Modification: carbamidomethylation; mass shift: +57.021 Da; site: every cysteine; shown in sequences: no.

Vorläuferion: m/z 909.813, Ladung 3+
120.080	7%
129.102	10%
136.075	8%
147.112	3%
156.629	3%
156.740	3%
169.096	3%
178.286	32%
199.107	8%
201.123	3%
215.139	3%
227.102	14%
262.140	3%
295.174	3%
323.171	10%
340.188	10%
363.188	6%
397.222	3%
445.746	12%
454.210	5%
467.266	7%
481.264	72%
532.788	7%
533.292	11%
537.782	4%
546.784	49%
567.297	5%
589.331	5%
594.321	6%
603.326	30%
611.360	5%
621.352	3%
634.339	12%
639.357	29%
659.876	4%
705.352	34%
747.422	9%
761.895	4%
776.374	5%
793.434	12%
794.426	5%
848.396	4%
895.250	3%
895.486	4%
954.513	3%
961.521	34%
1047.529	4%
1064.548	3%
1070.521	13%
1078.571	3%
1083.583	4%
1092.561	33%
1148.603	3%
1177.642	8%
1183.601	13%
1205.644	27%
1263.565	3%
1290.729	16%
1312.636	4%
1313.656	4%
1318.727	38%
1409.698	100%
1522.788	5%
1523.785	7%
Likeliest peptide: RGPGGTLPGPAMLIPELCYLTGLTDK (almost certain)
Modifications: only the fixed ones | Theoretical neutral mass: 2726.4135 Da | Cleavages seen: 16 of 25 | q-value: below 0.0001 | From protein: Piwi-like protein 1 (Piwil1, Q9JMB7) | Residues: 371-396 | Organism: Mus musculus | Observed mass: 2726.417 Da | Stretches of unproven order: R1-L7, P8-G9, C18-Y19, G22-L23
Ion assignments:
120.080	7% "n/a"
129.102	10% "y1-H2O"
136.075	8% "imm Y"
147.112	3% "y1"
156.629	3% "n/a"
156.740	3% "n/a"
169.096	3% "internal PA"
178.286	32% "n/a"
199.107	8% "internal PE-CO"
201.123	3% "n/a"
215.139	3% "internal TL"
227.102	14% "internal PE"
262.140	3% "y2"
295.174	3% "n/a"
323.171	10% "internal PGPA"
340.188	10% "internal IPE"
363.188	6% "y3"
397.222	3% "b9^2"
445.746	12% "b10^2"
454.210	5% "internal PGPAM"
467.266	7% "n/a"
481.264	72% "b11^2"
532.788	7% "n/a"
533.292	11% "y5"
537.782	4% "b12-H2O^2"
546.784	49% "b12^2"
567.297	5% "internal PGPAML"
589.331	5% "n/a"
594.321	6% "b13-H2O^2"
603.326	30% "b13^2"
611.360	5% "a7"
621.352	3% "b7-H2O"
634.339	12% "y6"
639.357	29% "b7"
659.876	4% "n/a"
705.352	34% "y12^2"
747.422	9% "y7"
761.895	4% "y13^2"
776.374	5% "n/a"
793.434	12% "b9"
794.426	5% "n/a"
848.396	4% "n/a"
895.250	3% "n/a"
895.486	4% "n/a"
954.513	3% "n/a"
961.521	34% "b11"
1047.529	4% "n/a"
1064.548	3% "n/a"
1070.521	13% "y9"
1078.571	3% "n/a"
1083.583	4% "n/a"
1092.561	33% "b12"
1148.603	3% "n/a"
1177.642	8% "a13"
1183.601	13% "y10"
1205.644	27% "b13"
1263.565	3% "n/a"
1290.729	16% "a14"
1312.636	4% "y11"
1313.656	4% "n/a"
1318.727	38% "b14"
1409.698	100% "y12"
1522.788	5% "y13"
1523.785	7% "y13 isotope"

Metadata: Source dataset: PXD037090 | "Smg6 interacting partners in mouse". This one is from Mus musculus. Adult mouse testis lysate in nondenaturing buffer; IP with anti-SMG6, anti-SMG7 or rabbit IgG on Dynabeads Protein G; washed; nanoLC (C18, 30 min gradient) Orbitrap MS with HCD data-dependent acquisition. Digestion was done with trypsin. Precursors were fragmented using HCD; instrument: LTQ Orbitrap Elite.